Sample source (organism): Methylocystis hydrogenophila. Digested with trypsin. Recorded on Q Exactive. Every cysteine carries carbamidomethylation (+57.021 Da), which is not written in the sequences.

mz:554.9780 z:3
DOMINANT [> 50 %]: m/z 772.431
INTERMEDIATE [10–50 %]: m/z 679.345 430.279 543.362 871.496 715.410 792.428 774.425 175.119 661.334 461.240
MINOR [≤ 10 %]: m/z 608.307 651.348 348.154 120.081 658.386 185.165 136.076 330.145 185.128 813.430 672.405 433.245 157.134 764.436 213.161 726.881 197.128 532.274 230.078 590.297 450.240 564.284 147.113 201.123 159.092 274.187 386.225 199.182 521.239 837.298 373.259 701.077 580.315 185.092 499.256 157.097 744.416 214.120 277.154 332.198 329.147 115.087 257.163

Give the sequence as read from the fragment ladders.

Charge 3+ and m/z 554.9780 put the neutral mass of the precursor at 1661.912 Da.

Reading the y ions from the C-terminus, with water plus a proton (19.018) as the start:
y1 175.119: +156.101 = R
y2 274.187: +99.068 = V
y3 373.259: +99.072 = V
y4 430.279: +57.020 = G
y5 543.362: +113.083 = L/I
y6 658.386: +115.024 = D
y7 715.410: +57.024 = G
y8 772.431: +57.021 = G
y9 871.496: +99.065 = V
Last y ion to whole peptide (MH+): 791.42 = residues left unassigned

Beginning at a proton (1.007), read the b ions from the N-terminus:
b2 185.092: +184.085 = a gap (could be P + S, in either order)
b3 348.154: +163.062 = Y
b4 461.240: +113.086 = L/I
b5 608.307: +147.067 = F
b6 679.345: +71.038 = A
b7 792.428: +113.083 = L/I

These singly charged ions give only part of the sequence: {184.085}YLFALVGGDLGVVR. Leu and Ile weigh the same, so both are written L.

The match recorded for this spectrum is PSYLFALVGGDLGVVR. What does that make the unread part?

The gap of 184.085 is PS, calculated 184.085.
The peptide's calculated mass is 1661.914 Da.

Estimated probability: 99%
Identified fragments: {"772.431": "y8", "679.345": "b6", "430.279": "y4", "543.362": "y5", "871.496": "y9", "715.410": "y7", "792.428": "b7", "774.425": "b7-H2O", "175.119": "y1", "661.334": "b6-H2O", "461.240": "b4", "608.307": "b5", "651.348": "a6", "348.154": "b3", "120.081": "Imm-F", "658.386": "y6", "185.165": "int LV-CO", "136.076": "Imm-Y", "330.145": "b3-H2O", "185.128": "int AL", "433.245": "a4", "157.134": "int AL-CO", "764.436": "a7", "213.161": "int LV", "230.078": "int GGD", "590.297": "b5-H2O", "274.187": "y2", "373.259": "y3", "580.315": "a5", "185.092": "b2", "157.097": "a2", "214.120": "int VGG", "277.154": "int YL", "332.198": "int LFA", "329.147": "int VGGD", "257.163": "y2-NH3"}